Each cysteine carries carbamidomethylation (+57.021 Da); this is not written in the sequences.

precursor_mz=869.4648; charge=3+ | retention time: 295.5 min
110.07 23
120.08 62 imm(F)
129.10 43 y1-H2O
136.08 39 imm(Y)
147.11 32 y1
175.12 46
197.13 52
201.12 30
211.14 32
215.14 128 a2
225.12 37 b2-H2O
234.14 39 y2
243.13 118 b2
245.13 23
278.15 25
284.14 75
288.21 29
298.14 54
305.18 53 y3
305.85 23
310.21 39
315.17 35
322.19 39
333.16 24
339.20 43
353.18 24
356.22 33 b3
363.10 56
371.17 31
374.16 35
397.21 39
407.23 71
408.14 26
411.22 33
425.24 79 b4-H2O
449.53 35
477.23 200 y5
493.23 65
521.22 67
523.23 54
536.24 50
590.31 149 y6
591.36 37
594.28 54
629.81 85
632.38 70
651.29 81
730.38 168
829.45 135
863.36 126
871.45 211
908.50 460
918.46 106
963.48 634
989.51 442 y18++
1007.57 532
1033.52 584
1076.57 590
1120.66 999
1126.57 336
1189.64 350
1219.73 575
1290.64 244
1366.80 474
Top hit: ELISVSPVYFRPAEVESLLGDASK
Estimated probability: 90%
Formula: C118H188N28O38
Calculated mass: 2605.3639 Da
Bond coverage: 8 of 23
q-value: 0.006
Residues whose order the peaks leave open: E1-L2, S4-S6, P7-L18, G20-D21

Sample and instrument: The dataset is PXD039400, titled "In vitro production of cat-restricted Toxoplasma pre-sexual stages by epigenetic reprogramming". Organisms in this study: Homo sapiens and Toxoplasma gondii RH. The sample was digested using trypsin. MS used: Q Exactive HF.